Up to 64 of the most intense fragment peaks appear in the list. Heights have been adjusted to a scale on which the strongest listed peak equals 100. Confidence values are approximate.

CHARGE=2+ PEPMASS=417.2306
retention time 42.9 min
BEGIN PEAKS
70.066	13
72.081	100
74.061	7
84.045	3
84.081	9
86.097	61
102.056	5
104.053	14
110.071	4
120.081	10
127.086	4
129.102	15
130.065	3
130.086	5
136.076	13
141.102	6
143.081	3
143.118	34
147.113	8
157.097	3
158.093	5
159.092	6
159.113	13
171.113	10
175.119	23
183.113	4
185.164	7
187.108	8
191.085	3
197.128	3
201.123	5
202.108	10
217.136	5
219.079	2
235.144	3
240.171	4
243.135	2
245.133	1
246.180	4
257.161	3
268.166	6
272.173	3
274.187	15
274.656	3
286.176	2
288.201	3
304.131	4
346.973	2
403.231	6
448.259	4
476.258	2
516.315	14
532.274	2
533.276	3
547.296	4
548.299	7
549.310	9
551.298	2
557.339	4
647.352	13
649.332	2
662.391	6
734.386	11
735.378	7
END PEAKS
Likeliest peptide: VSMLEVR [confident]
Formula: C35H64N10O11S; Mass error: -1.2 ppm; Intensity explained: 54%; Bonds covered: 6 of 6; Taxon: Dreissena polymorpha; Observed mass: 832.447 Da; Residues the ladder does not order: none
Interpreted peaks:
175.119,y1
274.187,y2
403.231,y3
516.315,y4
647.352,y5
734.386,y6
187.108,b2
158.093,y1-NH3
257.161,y2-NH3
159.113,a2
191.085,SM-CO internal
217.136,ML-CO internal
219.079,SM internal
243.135,LE internal
245.133,ML internal
72.081,imm V
84.045,imm E-H2O
86.097,imm L/I
102.056,imm E
104.053,imm M

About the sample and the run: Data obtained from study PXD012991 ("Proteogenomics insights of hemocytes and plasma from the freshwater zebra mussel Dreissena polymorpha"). Source species: Dreissena polymorpha. Cleavage enzyme: trypsin. Instrument of acquisition: Q Exactive.